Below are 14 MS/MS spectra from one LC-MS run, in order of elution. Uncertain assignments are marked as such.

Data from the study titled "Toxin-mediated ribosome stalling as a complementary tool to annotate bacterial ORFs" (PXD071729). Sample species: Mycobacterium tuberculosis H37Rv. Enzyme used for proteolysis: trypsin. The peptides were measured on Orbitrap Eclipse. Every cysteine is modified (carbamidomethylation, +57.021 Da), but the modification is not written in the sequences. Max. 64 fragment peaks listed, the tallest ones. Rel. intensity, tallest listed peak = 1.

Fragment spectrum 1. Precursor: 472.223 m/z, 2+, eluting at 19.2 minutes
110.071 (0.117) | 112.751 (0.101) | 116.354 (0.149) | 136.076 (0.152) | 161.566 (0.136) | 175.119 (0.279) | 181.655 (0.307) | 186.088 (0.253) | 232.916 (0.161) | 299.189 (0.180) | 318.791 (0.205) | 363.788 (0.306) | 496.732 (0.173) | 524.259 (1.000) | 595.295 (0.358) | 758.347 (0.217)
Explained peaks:
* 175.119 = y1
* 524.259 = y4
* 595.295 = y5
* 186.088 = b2
* 110.071 = imm(H)
* 136.076 = imm(Y)
Candidates:
#1 ANYAPHDR (confidence 0.99)
Bonds covered: 4 of 7
Protein: Acetyl-coenzyme A synthetase (acsA, P9WQD1)
Protein's organism: Mycobacterium tuberculosis
Residues the ladder does not order: A1-N2, P5-D7

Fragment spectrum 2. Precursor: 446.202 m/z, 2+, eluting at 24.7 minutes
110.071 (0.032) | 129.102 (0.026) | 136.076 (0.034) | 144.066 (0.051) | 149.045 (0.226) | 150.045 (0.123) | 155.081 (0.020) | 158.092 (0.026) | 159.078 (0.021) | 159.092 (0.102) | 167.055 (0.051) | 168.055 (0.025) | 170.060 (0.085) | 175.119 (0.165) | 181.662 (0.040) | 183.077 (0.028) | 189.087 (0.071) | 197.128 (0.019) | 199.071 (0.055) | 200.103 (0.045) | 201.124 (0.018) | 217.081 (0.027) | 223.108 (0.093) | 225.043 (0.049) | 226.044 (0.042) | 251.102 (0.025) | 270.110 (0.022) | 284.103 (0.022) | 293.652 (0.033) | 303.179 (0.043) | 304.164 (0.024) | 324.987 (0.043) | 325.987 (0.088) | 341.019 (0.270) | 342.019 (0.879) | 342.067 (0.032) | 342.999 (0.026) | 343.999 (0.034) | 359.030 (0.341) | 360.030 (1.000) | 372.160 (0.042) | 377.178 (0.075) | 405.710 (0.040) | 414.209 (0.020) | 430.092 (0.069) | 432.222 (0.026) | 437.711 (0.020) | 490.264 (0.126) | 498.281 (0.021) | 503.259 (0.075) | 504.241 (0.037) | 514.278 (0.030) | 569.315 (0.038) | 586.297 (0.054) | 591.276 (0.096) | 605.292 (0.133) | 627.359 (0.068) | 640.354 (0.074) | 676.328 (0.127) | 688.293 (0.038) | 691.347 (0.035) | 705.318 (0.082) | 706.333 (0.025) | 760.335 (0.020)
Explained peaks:
* 175.119 = y1
* 304.164 = y2
* 504.241 = y4
* 591.276 = y5
* 705.318 = y6
* 158.092 = y1-NH3
* 688.293 = y6-NH3
* 284.103 = b2-NH3
* 159.092 = imm(W)
Candidates:
#1 WNSAEER (confidence 0.90)
Bonds covered: 5 of 6
Protein: Histidine N-alpha-methyltransferase (egtD, P9WN47)
Protein's organism: Mycobacterium tuberculosis
Residues the ladder does not order: A4-E5
Probable co-eluting peptide: DTADISDR, 2+, precursor 446.70. Ions: b2 217.081, y3 377.178, y4 490.264, y5 605.292, y6 676.328

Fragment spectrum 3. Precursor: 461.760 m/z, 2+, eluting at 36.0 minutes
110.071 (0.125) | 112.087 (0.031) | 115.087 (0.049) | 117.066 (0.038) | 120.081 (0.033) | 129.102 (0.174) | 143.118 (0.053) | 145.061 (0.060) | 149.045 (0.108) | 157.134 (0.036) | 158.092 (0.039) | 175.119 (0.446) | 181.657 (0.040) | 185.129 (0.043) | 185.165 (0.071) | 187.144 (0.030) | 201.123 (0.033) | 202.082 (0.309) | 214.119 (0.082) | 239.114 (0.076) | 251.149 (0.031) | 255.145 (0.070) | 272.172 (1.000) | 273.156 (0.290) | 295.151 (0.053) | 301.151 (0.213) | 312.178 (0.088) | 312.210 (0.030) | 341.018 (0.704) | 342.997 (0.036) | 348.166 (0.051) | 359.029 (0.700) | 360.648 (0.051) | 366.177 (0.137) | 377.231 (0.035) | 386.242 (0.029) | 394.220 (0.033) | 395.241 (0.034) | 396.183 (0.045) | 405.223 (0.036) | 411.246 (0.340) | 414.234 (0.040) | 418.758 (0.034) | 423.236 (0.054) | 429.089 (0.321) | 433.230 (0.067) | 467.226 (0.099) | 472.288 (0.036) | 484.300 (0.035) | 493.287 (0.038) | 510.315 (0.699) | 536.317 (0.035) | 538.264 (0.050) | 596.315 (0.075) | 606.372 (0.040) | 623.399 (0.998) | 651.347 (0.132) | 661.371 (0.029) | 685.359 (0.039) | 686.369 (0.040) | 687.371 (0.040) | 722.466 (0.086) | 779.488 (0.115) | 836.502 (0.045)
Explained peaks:
* 175.119 = y1
* 272.172 = y2
* 185.129 = b2
* 423.236 = b4
* 536.317 = b5
* 651.347 = b6
* 158.092 = y1-NH3
* 255.145 = y2-NH3
* 157.134 = a2
* 395.241 = a4
* 366.177 = HLD internal
* 467.226 = THLD internal
* 110.071 = imm(H)
* 112.087 = imm(R-NH3)
Candidates:
#1 LATHLDPR (confidence 0.99)
Bonds covered: 5 of 7
Protein: Conserved protein (Rv0464c, O53749)
Protein's organism: Mycobacterium tuberculosis
Residues the ladder does not order: L1-A2, T3-H4
Probable co-eluting peptide: SGGVIVVHR, 2+, precursor 462.28. Ions: b2 145.061, b3 202.082, b4 301.151, y2 312.178, y3 411.246, b5 414.234, y4 510.315, y5 623.399, y6 722.466, y7 779.488

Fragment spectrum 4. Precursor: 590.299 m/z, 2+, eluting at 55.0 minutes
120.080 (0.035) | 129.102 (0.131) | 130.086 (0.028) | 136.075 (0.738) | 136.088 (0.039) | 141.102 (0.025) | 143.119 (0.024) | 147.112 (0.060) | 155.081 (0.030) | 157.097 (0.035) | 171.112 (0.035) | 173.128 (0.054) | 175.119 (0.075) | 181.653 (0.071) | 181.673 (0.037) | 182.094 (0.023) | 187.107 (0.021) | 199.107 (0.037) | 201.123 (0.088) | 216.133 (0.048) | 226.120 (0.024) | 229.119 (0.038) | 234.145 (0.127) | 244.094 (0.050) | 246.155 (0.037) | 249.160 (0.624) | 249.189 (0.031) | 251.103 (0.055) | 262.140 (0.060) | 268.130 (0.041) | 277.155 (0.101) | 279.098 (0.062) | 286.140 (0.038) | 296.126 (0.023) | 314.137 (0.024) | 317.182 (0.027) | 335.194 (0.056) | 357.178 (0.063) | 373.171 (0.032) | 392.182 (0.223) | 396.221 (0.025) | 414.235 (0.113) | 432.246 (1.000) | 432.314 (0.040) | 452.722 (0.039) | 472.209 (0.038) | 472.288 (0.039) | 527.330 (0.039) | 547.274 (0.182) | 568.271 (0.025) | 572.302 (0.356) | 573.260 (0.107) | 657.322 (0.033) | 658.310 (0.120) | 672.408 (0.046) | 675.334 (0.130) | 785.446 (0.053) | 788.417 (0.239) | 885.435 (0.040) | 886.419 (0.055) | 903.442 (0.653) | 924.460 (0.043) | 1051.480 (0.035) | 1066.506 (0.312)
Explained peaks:
* 147.112 = y1
* 234.145 = y2
* 335.194 = y3
* 432.246 = y4
* 547.274 = y5
* 675.334 = y6
* 788.417 = y7
* 903.442 = y8
* 1066.506 = y9
* 277.155 = b2
* 392.182 = b3
* 129.102 = y1-H2O
* 130.086 = y1-NH3
* 216.133 = y2-H2O
* 317.182 = y3-H2O
* 414.235 = y4-H2O
* 657.322 = y6-H2O
* 658.310 = y6-NH3
* 885.435 = y8-H2O
* 886.419 = y8-NH3
* 249.160 = a2
* 171.112 = PT-CO internal
* 199.107 = PT internal
* 201.123 = DL-CO internal
* 229.119 = DL internal
* 244.094 = QD internal
* 251.103 = YD-CO internal
* 268.130 = PTS-H2O internal
* 279.098 = YD internal
* 286.140 = PTS internal
* 296.126 = DPT-H2O internal
* 314.137 = DPT internal
* 357.178 = DLQ internal
* 136.075 = imm(Y)
Candidates:
#1 IYDLQDPTSK (confidence 0.99)
Bonds covered: 9 of 9
Protein: Tryptophan--tRNA ligase (trpS, P9WFT3)
Protein's organism: Mycobacterium tuberculosis
Residues the ladder does not order: none

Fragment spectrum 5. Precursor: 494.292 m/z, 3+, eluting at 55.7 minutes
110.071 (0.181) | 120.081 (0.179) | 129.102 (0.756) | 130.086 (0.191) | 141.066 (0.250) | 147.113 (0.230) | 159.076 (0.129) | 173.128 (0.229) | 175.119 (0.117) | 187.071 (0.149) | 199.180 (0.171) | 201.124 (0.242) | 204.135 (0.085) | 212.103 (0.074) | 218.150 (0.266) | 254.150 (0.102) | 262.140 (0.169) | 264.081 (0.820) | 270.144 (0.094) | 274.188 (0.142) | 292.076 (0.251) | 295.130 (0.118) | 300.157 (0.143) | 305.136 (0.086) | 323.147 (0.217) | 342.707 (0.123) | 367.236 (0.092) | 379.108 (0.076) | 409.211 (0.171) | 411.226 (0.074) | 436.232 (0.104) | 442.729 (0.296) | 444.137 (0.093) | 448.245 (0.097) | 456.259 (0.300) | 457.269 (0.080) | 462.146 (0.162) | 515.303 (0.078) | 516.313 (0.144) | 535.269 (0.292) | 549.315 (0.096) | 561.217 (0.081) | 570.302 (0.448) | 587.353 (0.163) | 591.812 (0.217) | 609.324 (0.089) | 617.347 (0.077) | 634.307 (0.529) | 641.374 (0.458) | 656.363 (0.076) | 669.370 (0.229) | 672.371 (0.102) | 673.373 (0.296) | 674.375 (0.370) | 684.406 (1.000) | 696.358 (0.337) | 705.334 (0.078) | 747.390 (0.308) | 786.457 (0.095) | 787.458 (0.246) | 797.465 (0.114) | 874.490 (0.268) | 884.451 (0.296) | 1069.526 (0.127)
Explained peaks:
* 175.119 = y1
* 274.188 = y2
* 516.313 = y4
* 587.353 = y5
* 684.406 = y6
* 342.707 = y6++
* 456.259 = b4
* 570.302 = b5
* 669.370 = b6
* 797.465 = b7
* 641.374 = a6
* 411.226 = PALE internal
Candidates:
#1 RALDNVKPALEVR (confidence 0.99)
Bonds covered: 8 of 12
Protein: Small ribosomal subunit protein uS7 (rpsG, P9WH29)
Protein's organism: Mycobacterium tuberculosis
Residues the ladder does not order: R1-D4, L10-E11
Probable co-eluting peptide: ADLIGQHIGETEAK, 3+, precursor 494.59. Ions: y1 147.113, b2 187.071, y2 218.150, b3 300.157, y4 448.245, y6 634.307, y7 747.390, y8 884.451, y10 1069.526

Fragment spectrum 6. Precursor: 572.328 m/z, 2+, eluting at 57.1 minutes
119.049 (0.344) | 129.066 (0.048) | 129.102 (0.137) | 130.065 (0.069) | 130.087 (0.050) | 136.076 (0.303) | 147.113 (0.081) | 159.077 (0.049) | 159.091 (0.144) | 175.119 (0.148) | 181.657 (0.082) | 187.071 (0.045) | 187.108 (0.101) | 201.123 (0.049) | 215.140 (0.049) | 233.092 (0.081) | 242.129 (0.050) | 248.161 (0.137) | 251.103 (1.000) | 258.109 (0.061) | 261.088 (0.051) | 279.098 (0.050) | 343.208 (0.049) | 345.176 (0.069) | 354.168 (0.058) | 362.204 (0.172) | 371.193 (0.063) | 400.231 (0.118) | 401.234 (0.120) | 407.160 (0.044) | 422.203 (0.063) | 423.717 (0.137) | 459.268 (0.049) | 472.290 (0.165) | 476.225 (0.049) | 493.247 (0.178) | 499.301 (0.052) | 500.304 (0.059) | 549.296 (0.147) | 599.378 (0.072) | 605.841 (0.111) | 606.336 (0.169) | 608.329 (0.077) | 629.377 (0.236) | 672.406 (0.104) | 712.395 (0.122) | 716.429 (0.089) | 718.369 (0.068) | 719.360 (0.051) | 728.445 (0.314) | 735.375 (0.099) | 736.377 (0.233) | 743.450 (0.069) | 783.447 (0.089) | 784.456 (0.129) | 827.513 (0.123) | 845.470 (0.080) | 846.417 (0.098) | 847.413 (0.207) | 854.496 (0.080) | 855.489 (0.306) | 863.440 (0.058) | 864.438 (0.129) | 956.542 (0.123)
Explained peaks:
* 175.119 = y1
* 459.268 = y5
* 629.377 = y7
* 728.445 = y8
* 827.513 = y9
Candidates:
#1 TSQVVGLAAAAR (confidence 0.90)
Bonds covered: 5 of 11
Protein: Probable cysteine desulfurase (csd, P9WQ69)
Protein's organism: Mycobacterium tuberculosis
Residues the ladder does not order: T1-Q3, G6-L7
Probable co-eluting peptide: DYQELMNTK, 2+, precursor 571.26. Ions: y1 147.113, y2 248.161, b2 279.098, y3 362.204, b3 407.160, y4 493.247, y6 735.375

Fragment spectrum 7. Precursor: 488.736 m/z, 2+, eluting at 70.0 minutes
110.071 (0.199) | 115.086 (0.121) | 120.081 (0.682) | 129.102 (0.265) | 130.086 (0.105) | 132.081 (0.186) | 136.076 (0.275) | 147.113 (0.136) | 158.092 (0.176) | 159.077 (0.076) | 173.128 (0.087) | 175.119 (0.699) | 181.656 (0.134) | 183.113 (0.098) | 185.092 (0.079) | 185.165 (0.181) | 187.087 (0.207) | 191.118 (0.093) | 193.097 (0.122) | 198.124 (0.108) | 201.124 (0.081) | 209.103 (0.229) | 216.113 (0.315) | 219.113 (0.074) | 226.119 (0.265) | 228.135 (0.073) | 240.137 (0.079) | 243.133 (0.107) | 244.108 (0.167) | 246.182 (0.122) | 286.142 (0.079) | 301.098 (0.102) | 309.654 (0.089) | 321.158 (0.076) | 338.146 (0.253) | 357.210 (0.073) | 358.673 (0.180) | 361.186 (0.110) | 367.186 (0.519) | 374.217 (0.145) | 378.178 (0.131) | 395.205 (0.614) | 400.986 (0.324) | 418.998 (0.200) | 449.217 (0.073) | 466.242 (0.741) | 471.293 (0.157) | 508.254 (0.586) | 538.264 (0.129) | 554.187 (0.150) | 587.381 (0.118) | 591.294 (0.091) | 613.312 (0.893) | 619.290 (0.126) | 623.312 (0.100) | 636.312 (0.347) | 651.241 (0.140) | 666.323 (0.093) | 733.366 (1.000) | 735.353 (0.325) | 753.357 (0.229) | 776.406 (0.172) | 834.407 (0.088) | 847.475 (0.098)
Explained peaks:
* 175.119 = y1
* 361.186 = y3
* 508.254 = y4
* 636.312 = y5
* 733.366 = y6
* 367.186 = y6++
* 244.108 = b2
* 158.092 = y1-NH3
* 619.290 = y5-NH3
* 309.654 = y5-H2O++
* 358.673 = y6-NH3++
* 216.113 = a2
* 120.081 = imm(F)
Candidates:
#1 GWPQFADR (confidence 0.99)
Bonds covered: 5 of 7
Protein: Aminopeptidase N (pepN, L7N655)
Protein's organism: Mycobacterium tuberculosis
Residues the ladder does not order: G1-W2, A6-D7
Probable co-eluting peptide: AHELSAGSVFAGYR, 3+, precursor 488.91. Ions: b2 209.103, b3 338.146, y3 395.205, y4 466.242, b5 538.264, y5 613.312, b7 666.323, b8 753.357

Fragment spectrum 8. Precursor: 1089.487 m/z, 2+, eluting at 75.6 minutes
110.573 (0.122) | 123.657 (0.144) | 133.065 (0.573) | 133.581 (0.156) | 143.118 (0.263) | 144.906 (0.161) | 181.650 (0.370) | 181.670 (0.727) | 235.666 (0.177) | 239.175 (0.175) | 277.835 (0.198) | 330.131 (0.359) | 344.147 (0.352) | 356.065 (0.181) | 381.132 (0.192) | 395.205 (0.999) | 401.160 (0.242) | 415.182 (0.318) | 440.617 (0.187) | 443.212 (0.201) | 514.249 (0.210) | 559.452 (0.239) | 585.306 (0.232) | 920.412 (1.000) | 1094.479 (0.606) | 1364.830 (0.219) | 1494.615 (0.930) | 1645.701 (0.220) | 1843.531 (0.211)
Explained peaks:
* 395.205 = y3
* 920.412 = y8
* 1094.479 = y10
* 1494.615 = y14
* 143.118 = a2
* 330.131 = VDD internal
* 344.147 = DDL internal
* 415.182 = DDLA internal
* 443.212 = VDDL internal
Candidates:
#1 AVVDDLAPGMDSSPPSEDYGR (confidence 0.60)

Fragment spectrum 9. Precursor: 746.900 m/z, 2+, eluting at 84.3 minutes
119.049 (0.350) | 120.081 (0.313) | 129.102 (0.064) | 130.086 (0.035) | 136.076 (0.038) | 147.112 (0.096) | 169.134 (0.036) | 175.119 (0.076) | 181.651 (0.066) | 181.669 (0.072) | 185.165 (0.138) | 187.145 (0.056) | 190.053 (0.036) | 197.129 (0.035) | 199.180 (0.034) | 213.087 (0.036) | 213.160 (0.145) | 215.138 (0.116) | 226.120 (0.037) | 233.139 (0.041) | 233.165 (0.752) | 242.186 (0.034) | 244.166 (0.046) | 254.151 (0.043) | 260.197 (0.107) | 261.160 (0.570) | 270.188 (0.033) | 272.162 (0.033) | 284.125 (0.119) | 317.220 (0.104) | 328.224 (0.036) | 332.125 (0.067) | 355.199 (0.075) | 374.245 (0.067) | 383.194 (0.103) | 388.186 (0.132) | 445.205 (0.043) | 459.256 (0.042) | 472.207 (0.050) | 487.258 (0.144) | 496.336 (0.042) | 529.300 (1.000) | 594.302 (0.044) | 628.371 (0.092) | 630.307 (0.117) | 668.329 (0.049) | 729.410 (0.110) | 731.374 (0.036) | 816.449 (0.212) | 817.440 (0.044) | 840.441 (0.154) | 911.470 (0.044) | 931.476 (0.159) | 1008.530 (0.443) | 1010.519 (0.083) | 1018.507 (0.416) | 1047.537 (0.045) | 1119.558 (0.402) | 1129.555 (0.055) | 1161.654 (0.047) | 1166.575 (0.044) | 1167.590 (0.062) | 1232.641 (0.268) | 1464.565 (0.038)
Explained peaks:
* 147.112 = y1
* 317.220 = y3
* 529.300 = y5
* 628.371 = y6
* 729.410 = y7
* 816.449 = y8
* 931.476 = y9
* 1018.507 = y10
* 1119.558 = y11
* 1232.641 = y12
* 261.160 = b2
* 374.245 = b3
* 129.102 = y1-H2O
* 130.086 = y1-NH3
* 233.165 = a2
* 169.134 = VP-CO internal
* 187.145 = LT-CO internal
* 197.129 = VP internal
* 213.087 = PD internal
* 215.138 = LT internal
* 284.125 = PDA internal
* 328.224 = LLT internal
* 383.194 = VPDA internal
* 120.081 = imm(F)
Candidates:
#1 FLLTSDSTVPDAVK (confidence 0.99)
Bonds covered: 10 of 13
Protein: (3aS,4S,5R,7aS)-5-hydroxy-7a-methyl-1-oxo-octahydro-1H-indene-4-carboxyl-CoA dehydrogenase (ipdC, P71847)
Protein's organism: Mycobacterium tuberculosis
Residues the ladder does not order: F1-L2, P10-D11, A12-V13

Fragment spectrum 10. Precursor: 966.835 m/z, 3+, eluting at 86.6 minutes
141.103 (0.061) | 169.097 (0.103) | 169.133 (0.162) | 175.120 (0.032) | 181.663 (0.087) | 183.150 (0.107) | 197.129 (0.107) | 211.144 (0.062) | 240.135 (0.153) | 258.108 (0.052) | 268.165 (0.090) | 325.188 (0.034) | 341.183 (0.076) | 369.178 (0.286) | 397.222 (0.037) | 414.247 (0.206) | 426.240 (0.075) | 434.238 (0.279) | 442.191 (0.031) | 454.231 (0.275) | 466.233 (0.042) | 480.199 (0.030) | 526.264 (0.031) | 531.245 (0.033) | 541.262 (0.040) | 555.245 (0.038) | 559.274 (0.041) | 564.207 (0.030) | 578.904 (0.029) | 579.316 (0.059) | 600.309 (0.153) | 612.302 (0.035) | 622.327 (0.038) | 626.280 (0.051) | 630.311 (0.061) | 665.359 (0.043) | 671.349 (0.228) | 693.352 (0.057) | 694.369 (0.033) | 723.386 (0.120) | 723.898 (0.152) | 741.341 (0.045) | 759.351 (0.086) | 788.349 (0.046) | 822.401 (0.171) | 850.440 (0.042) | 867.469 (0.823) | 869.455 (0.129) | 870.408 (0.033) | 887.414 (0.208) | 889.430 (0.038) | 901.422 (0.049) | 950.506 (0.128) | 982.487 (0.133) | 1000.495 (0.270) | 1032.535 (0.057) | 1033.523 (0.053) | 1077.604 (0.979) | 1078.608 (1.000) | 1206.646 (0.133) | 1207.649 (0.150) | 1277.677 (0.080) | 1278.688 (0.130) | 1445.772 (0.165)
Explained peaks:
* 175.120 = y1
* 414.247 = y4
* 600.309 = y6
* 671.349 = y7
* 867.469 = y9
* 434.238 = y9++
* 1077.604 = y11
* 1206.646 = y12
* 1277.677 = y13
* 1445.772 = y15
* 723.386 = y15++
* 559.274 = b6
* 630.311 = b7
* 759.351 = b8
* 887.414 = b9
* 1000.495 = b10
* 397.222 = y4-NH3
* 526.264 = y5-NH3
* 850.440 = y9-NH3
* 541.262 = b6-H2O
* 612.302 = b7-H2O
* 741.341 = b8-H2O
* 982.487 = b10-H2O
* 141.103 = PA-CO internal
* 169.097 = PA internal
* 169.133 = PV-CO internal
* 183.150 = IP-CO internal
* 197.129 = PV internal
* 211.144 = IP internal
* 240.135 = PAA internal
* 258.108 = EQ internal
* 268.165 = PVA internal
* 325.188 = PVAG internal
* 369.178 = EPAA internal
* 454.231 = PVAGE internal
* 466.233 = PAAEP internal
* 579.316 = PAAEPI internal
* 1078.608 = y11 M+1
* 1207.649 = y12 M+1
Candidates:
#1 VATESAAEQIPVAGEPAAEPIPVAGEPAAR (confidence 0.90)
Bonds covered: 14 of 29
Protein: Uncharacterized membrane protein ArfC (arfC, P9WJG5)
Protein's organism: Mycobacterium tuberculosis
Residues the ladder does not order: V1-A6, P11-E15, P16-A17, P20-I21, P22-V23, G25-E26, P27-A29

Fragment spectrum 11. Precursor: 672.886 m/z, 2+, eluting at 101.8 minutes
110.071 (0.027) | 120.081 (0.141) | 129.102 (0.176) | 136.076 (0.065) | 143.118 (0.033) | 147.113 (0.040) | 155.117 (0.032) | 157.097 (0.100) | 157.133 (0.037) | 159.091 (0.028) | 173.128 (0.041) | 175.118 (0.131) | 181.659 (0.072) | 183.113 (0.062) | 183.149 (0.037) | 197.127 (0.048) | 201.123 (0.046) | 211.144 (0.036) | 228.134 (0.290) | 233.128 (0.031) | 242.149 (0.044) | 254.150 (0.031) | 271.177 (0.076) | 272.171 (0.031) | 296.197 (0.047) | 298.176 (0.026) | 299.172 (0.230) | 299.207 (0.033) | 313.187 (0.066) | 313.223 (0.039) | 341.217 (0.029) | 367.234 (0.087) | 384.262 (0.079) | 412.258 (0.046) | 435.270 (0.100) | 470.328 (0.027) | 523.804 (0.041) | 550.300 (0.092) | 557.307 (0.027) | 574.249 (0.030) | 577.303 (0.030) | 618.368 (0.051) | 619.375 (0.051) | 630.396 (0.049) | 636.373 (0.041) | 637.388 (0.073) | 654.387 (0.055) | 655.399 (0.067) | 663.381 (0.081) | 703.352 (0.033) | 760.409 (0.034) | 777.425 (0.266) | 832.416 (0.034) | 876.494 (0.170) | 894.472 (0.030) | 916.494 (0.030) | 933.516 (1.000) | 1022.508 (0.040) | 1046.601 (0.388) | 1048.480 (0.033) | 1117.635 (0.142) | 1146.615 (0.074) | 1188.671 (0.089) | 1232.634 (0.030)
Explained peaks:
* 175.118 = y1
* 435.270 = y3
* 550.300 = y4
* 663.381 = y5
* 777.425 = y6
* 876.494 = y7
* 933.516 = y8
* 1046.601 = y9
* 523.804 = y9++
* 1117.635 = y10
* 1188.671 = y11
* 157.097 = b2
* 228.134 = b3
* 299.172 = b4
* 412.258 = b5
* 271.177 = y2-NH3
* 916.494 = y8-NH3
* 129.102 = a2
* 384.262 = a5
* 242.149 = VAA internal
* 313.187 = AALG internal
* 341.217 = ALGV internal
* 120.081 = imm(F)
Candidates:
#1 GVAALGVNIDFIR (confidence 0.99)
Bonds covered: 10 of 12
Protein: Phosphoserine phosphatase SerB2 (serB2, O53289)
Protein's organism: Mycobacterium tuberculosis
Residues the ladder does not order: G1-V2, F11-I12

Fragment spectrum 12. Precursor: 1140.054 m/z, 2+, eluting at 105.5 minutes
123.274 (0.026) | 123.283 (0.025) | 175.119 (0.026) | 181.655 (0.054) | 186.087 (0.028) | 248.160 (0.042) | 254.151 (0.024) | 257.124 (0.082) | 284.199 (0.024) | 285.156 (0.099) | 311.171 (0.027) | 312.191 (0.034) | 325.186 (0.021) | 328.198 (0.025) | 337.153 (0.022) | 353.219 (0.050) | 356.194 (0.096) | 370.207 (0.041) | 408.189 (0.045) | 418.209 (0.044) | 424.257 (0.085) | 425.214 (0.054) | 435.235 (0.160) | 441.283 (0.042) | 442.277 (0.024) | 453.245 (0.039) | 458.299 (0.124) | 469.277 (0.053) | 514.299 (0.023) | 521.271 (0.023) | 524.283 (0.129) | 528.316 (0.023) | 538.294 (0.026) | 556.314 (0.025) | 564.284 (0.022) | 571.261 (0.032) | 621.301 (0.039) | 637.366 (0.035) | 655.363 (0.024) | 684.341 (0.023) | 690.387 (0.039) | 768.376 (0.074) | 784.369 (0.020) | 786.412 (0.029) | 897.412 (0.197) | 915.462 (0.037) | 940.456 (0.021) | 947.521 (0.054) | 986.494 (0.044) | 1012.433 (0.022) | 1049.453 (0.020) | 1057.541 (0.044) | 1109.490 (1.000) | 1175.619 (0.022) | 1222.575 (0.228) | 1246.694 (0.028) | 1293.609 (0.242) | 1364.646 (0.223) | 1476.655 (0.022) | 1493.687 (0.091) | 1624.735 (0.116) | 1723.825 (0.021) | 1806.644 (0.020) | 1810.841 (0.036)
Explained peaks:
* 175.119 = y1
* 435.235 = y3
* 564.284 = y4
* 621.301 = y5
* 768.376 = y6
* 897.412 = y7
* 1012.433 = y8
* 1109.490 = y9
* 1222.575 = y10
* 1293.609 = y11
* 1364.646 = y12
* 1493.687 = y13
* 1624.735 = y14
* 1723.825 = y15
* 1810.841 = y16
* 285.156 = b3
* 356.194 = b4
* 469.277 = b5
* 556.314 = b6
* 786.412 = b8
* 915.462 = b9
* 986.494 = b10
* 1057.541 = b11
* 418.209 = y3-NH3
* 1476.655 = y13-NH3
* 538.294 = b6-H2O
* 637.366 = b7-H2O
* 328.198 = a4
* 441.283 = a5
* 528.316 = a6
* 186.087 = GQ internal
* 257.124 = GQA internal
* 353.219 = AAIP internal
* 370.207 = GQAL internal
Candidates:
#1 VGQALSVMEAAIPDEFGEPYR (confidence 0.99)
Bonds covered: 17 of 20
Protein: Probable conserved ATP-binding protein ABC transporter (Rv3197, O53343)
Protein's organism: Mycobacterium tuberculosis
Residues the ladder does not order: V1-Q3, P19-Y20
Probable co-eluting peptide: GLIGTDAFQEADISGITMPITK, 2+, precursor 1139.58. Ions: y2 248.160, b3 284.199, y4 458.299, y6 690.387, y9 947.521

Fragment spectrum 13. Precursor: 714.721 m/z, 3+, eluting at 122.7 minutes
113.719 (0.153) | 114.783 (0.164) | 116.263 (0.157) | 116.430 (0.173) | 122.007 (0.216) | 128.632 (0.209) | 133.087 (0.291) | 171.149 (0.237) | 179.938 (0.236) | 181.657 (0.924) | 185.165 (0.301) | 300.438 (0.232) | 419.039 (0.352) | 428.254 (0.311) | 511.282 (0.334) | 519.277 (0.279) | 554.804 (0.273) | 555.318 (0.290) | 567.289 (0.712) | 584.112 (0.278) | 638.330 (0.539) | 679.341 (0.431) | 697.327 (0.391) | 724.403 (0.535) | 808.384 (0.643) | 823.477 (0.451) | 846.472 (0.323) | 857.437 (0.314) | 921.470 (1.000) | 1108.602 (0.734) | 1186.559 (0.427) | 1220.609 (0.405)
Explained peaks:
* 679.341 = y6
* 808.384 = y7
* 921.470 = y8
* 1220.609 = y11
* 428.254 = b4
* 724.403 = b7
* 823.477 = b8
* 519.277 = b10++
* 1108.602 = b11
* 554.804 = b11++
Candidates:
#1 KALDPAQVVDALLEQAEGFK (confidence 0.90)
Bonds covered: 9 of 19
Protein: Adenylosuccinate synthetase (purA, P9WHN3)
Protein's organism: Mycobacterium tuberculosis
Residues the ladder does not order: K1-D4, P5-Q7, Q15-K20

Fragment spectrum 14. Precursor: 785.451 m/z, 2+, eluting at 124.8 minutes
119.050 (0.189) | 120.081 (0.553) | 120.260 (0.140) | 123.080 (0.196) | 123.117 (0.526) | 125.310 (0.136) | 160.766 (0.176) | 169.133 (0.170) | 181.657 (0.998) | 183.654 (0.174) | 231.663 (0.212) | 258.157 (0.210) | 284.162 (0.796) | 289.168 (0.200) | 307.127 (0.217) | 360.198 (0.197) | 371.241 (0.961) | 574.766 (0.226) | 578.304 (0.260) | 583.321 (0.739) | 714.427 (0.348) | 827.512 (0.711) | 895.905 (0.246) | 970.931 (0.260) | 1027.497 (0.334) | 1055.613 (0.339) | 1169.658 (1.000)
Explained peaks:
* 360.198 = y3
* 714.427 = y7
* 827.512 = y8
* 1055.613 = y10
* 1169.658 = y11
* 284.162 = b3-H2O
Candidates:
#1 STLVNDILAAVLANR (confidence 0.90)
Bonds covered: 5 of 14
Protein: UvrABC system protein A (uvrA, P9WQK7)
Protein's organism: Mycobacterium tuberculosis
Residues the ladder does not order: S1-V4, D6-I7, A9-L12, A13-R15